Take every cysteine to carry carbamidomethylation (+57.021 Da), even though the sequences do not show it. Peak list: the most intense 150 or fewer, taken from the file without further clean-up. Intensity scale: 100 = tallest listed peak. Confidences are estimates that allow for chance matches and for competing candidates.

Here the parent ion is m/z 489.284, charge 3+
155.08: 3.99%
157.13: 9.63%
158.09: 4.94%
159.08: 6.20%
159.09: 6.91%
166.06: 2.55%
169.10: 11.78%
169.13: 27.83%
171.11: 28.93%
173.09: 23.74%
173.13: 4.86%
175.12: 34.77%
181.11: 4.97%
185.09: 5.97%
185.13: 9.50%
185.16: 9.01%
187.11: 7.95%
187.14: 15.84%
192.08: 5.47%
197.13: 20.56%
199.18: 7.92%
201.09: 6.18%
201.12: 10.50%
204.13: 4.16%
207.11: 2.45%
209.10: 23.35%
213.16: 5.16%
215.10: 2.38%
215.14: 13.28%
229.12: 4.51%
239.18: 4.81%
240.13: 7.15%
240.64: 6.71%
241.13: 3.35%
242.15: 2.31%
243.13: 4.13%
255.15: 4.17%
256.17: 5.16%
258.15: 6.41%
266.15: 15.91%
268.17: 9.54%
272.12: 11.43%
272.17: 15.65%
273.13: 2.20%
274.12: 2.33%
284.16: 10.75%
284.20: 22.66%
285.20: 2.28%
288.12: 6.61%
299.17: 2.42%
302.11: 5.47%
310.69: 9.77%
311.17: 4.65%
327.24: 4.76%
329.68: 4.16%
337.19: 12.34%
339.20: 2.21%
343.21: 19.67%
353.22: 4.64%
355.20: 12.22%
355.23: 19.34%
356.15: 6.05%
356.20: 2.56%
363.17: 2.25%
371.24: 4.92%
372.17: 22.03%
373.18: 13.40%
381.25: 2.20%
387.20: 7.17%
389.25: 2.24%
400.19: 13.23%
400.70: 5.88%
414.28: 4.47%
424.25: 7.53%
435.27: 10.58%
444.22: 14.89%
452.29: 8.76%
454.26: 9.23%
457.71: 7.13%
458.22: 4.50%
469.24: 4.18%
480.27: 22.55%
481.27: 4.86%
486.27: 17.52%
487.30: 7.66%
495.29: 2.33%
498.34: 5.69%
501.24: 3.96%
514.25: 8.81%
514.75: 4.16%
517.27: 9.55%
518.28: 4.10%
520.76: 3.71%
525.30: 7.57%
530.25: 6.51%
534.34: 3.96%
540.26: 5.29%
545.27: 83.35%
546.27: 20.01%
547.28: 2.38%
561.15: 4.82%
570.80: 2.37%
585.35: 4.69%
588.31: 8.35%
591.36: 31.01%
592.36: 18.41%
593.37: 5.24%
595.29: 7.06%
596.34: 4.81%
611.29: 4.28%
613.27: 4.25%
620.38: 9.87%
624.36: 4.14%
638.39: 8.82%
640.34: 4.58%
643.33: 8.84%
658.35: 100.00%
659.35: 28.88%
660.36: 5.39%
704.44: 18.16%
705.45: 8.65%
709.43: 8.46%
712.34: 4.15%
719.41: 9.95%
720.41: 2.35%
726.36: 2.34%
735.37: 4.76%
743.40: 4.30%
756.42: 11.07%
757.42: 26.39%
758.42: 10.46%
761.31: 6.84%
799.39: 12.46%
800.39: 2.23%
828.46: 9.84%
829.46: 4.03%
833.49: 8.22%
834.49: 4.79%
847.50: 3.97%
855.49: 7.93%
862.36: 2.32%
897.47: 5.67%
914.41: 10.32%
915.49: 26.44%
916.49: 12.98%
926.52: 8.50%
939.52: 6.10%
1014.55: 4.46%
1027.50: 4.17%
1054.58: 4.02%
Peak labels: y2 +PG = 173.09, y3 +D = 288.12, y4 +R = 444.22, y5 +T = 545.27, y6 +L = 658.35, y6++ = 329.68, y7 +V = 757.42, y8 +A = 828.46, y9 +S = 915.49, y10 +V = 1014.55, b2 +VA = 171.11, b3 +L = 284.20, b4 +A = 355.23, b5 +P = 452.29, b7 +VS = 638.39, b8 +A = 709.43, y2-H2O = 155.08, y6-H2O = 640.34, b7-H2O = 620.38, a4 = 327.24, int. VSA-H2O = 240.13, int. ALA = 256.17, int. VSA = 258.15, int. PVS-H2O = 266.15, int. APV = 268.17, int. PVS = 284.16, int. ALAP = 353.22, int. APVS = 355.20, int. LTR = 371.24, int. TRD = 373.18, int. LAPV = 381.25, int. LTRD = 486.27, b3 isotope = 285.20, int. APVS isotope = 356.20, y5 isotope = 546.27, y5 2nd isotope = 547.28, y6 isotope = 659.35, y6 2nd isotope = 660.36, y7 isotope = 758.42, y8 isotope = 829.46, y9 isotope = 916.49
Top hit: VALAPVSAVLTRDPG
Match probability: 99%
Molecular formula: C65H112N18O20
Theoretical neutral mass: 1464.8300 Da
Explained intensity: 42%
Species: Ruegeria pomeroyi
Measured neutral mass: 1464.830 Da
Order taken from the database: V1-A2, P14-G15
Apparently also in the isolation window: AHYPAATTLLDGFDHAPR (4+, m/z 489.00): y1 = 175.12, b2 = 209.10, y2 = 272.17, y3 = 343.21, b3 = 372.17, y4 = 480.27, b5 = 540.26, y5 = 595.29, b6 = 611.29, b7 = 712.34, y7 = 799.39, y8 = 914.41, y9 = 1027.50

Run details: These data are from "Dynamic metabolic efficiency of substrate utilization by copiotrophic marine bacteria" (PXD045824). The study's record names Alteromonas macleodii and Ruegeria pomeroyi DSS-3. Experimental condition: strain: DSS-3; material: cells; medium: acetate. The digestion used trypsin. Instrument for these spectra: Orbitrap Fusion.